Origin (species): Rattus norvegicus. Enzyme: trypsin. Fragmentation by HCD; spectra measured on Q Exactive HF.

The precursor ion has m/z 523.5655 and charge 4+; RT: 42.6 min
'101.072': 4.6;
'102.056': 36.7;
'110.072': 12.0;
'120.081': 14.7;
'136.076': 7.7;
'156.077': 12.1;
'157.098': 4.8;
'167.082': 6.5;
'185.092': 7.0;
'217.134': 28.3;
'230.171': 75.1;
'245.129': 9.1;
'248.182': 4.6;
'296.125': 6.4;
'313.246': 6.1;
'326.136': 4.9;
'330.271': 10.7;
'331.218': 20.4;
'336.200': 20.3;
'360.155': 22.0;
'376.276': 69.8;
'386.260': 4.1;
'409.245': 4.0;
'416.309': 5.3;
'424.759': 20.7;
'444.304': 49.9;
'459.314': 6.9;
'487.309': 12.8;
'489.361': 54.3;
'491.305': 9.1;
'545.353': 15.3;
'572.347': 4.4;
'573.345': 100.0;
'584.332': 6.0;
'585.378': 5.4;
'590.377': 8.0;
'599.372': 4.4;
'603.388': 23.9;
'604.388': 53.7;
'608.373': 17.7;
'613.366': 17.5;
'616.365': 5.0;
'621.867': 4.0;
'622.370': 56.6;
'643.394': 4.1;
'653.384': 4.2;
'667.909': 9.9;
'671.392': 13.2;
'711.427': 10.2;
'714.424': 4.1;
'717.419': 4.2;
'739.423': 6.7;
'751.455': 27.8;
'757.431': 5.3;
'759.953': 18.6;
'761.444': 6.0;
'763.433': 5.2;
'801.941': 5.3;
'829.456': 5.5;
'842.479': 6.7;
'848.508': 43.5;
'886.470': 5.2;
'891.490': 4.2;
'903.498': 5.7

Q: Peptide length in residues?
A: The peptide is 12 residues long.

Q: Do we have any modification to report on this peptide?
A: Modified: yes (a TMT 6/10/11-plex tag on the N-terminus, a TMT 6/10/11-plex tag on K7 and a TMT 6/10/11-plex tag on K12).

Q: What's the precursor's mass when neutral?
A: Subtract 1.00728 from the m/z and multiply the result by 4: 2090.233 Da.

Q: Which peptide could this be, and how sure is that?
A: [+229.1629]-TLEPSEK[+229.1629]PFDLK[+229.1629]
Estimated confidence: 0.99
Close rivals: none close

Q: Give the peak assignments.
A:
immonium E	102.056
immonium F	120.081
internal-PS-CO	157.098
internal-PS-H2O	167.082
internal-PS	185.092
internal-PF-CO	217.134
intact tag	230.171
internal-PF	245.129
b1	331.218
internal-PFD	360.155
y1	376.276
a2	416.309
y5++	424.759
b2	444.304
internal-EK[+229.1629]-CO	459.314
internal-EK[+229.1629]	487.309
y2	489.361
a3	545.353
b3	573.345
y6++	603.388
y3	604.388
b7-H2O++	613.366
b7++	622.370
y7++	667.909
internal-PSEK[+229.1629]	671.392
y8++	711.427
internal-K[+229.1629]PFD	717.419
b5-H2O	739.423
y4	751.455
b5	757.431
y9++	759.953
b10++	801.941
y5	848.508
b6	886.470

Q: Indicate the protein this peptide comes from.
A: Coatomer subunit gamma-1 (Copg1, Q4AEF8), residues 566 to 577.